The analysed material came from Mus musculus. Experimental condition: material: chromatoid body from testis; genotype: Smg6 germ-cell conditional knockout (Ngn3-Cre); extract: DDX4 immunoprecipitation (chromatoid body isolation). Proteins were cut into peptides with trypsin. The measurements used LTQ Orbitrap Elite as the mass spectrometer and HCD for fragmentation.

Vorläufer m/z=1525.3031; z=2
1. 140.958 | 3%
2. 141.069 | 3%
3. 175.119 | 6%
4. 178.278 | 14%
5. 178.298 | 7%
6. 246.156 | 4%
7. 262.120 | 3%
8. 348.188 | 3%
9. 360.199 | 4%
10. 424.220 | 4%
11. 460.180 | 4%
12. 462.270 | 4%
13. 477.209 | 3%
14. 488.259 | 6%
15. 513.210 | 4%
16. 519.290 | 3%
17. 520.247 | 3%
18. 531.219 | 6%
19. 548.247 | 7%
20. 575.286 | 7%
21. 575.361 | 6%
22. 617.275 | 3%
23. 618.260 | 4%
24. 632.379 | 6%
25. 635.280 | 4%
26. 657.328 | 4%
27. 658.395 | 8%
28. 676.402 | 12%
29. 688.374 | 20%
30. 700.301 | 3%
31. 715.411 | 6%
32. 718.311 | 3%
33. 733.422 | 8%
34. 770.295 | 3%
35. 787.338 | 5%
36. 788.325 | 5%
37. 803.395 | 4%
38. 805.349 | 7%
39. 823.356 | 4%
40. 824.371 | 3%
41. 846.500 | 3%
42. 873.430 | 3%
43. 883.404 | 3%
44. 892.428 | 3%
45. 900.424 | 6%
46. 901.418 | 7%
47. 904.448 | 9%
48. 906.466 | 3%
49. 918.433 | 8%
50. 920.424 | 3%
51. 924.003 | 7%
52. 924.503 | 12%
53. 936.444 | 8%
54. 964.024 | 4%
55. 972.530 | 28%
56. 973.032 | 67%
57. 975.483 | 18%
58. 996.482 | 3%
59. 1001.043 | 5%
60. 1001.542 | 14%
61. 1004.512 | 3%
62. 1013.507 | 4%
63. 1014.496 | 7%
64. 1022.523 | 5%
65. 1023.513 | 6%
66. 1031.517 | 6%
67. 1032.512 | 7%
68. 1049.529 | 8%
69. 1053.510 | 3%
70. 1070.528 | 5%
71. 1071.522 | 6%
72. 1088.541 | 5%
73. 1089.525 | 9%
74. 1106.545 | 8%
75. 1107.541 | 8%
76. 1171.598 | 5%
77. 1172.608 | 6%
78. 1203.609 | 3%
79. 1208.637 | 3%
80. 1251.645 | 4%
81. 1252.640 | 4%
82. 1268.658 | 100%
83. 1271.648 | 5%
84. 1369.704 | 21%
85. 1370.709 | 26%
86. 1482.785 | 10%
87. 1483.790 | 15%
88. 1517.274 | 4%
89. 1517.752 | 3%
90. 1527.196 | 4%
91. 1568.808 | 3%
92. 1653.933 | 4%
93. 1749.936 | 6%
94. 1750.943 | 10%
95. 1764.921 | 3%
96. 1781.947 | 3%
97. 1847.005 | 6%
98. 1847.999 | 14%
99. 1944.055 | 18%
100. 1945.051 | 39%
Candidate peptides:
#1 NFSGAASTSLLGPPPGLLTPPVATDLSQNAR - 0.99
PTMs: none
Molecular formula: C134H217N37O44
Monoisotopic mass: 3048.5880 Da
Precursor mass error: +1.2 ppm
Cleavages seen: 23 of 30
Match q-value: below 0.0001
Protein: Cell cycle and apoptosis regulator protein 2 (Ccar2, Q8VDP4)
Protein positions: 17-47
Precursor neutral mass: 3048.592 Da
Order not shown by the fragments: N1-F2, S3-A5, T8-S9, P15-L17, P21-V22
Peaks accounted for:
175.12,y1
246.16,y2
360.20,y3
488.26,y4
575.29,y5
688.37,y6
803.40,y7
904.45,y8
975.48,y9
1171.60,y11
1268.66,y12
1369.70,y13
1482.79,y14
1749.94,y17
1847.01,y18
924.00,y18(2+)
1944.06,y19
972.53,y19(2+)
1001.04,y20(2+)
262.12,b2
477.21,b5
548.25,b6
635.28,b7
823.36,b9
936.44,b10
1049.53,b11
1106.55,b12
1203.61,b13
1781.95,b19
1251.65,y12-NH3
964.02,y19-NH3(2+)
460.18,b5-NH3
531.22,b6-NH3
617.28,b7-H2O
618.26,b7-NH3
718.31,b8-H2O
805.35,b9-H2O
918.43,b10-H2O
1031.52,b11-H2O
1032.51,b11-NH3
1088.54,b12-H2O
1089.53,b12-NH3
1764.92,b19-NH3
462.27,internal-PPPGL
924.50,y18(2+) M+1
1107.54,b12 M+1
1172.61,y11 M+1
1252.64,y12-NH3 M+1
1370.71,y13 M+1
1483.79,y14 M+1
1750.94,y17 M+1
1945.05,y19 M+1